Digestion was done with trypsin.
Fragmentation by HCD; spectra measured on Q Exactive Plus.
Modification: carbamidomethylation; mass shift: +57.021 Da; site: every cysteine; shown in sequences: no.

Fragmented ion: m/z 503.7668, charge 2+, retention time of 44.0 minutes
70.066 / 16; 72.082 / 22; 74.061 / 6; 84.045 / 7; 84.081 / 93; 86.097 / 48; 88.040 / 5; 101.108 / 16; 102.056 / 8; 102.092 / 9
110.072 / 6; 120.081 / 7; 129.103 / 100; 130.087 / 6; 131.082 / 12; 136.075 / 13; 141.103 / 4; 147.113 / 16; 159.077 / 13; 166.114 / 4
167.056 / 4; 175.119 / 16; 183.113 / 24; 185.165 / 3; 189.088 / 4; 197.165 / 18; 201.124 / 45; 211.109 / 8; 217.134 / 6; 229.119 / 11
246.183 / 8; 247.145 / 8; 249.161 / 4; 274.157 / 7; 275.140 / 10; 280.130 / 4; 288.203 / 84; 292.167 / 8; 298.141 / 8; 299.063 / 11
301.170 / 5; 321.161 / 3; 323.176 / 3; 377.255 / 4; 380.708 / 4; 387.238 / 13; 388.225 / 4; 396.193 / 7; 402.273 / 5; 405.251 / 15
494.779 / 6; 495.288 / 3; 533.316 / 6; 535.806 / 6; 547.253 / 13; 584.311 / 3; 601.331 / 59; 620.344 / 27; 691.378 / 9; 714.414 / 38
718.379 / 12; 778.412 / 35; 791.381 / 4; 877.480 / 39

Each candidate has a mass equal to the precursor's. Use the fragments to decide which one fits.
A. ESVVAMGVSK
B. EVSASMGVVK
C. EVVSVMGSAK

The answer is B.

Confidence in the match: very strong
Labelled peaks: immonium V at 72.082; immonium E-H2O at 84.045; immonium K-NH3 at 84.081; immonium K at 101.108; a1 at 102.056; y1-H2O at 129.103; y1-NH3 at 130.087; y1 at 147.113; a2 at 201.124; b2-H2O at 211.109; b2 at 229.119; y2 at 246.183; b3-H2O at 298.141; y8-H2O²⁺ at 380.708; y4 at 402.273; y5 at 533.316; y6 at 620.344; y7 at 691.378; y8 at 778.412; y9 at 877.480